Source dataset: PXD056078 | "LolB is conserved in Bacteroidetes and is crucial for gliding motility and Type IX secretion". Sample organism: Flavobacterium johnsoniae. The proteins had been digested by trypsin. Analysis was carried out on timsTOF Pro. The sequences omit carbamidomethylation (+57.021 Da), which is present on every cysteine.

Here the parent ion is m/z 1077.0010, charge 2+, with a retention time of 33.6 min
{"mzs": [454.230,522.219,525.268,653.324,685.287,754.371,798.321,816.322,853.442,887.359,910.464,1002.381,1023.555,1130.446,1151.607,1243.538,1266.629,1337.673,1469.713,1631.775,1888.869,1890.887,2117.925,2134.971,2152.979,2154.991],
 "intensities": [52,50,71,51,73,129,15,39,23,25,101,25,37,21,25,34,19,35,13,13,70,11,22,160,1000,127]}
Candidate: YTQEYMADQLGVTQAGYSK, 99%
Bonds covered: 13 of 18; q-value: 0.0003; Neutral mass: 2151.987 Da; Residues the ladder does not order: Y1-T2, Q3-E4, G16-K19
Fragment matches:
454.230 y4
525.268 y5
653.324 y6
754.371 y7
853.442 y8
910.464 y9
1023.555 y10
1151.607 y11
1266.629 y12
1337.673 y13
1631.775 y15
1888.869 y17
522.219 b4
685.287 b5
816.322 b6
887.359 b7
1002.381 b8
1130.446 b9
1243.538 b10
798.321 b6-18
2152.979 precursor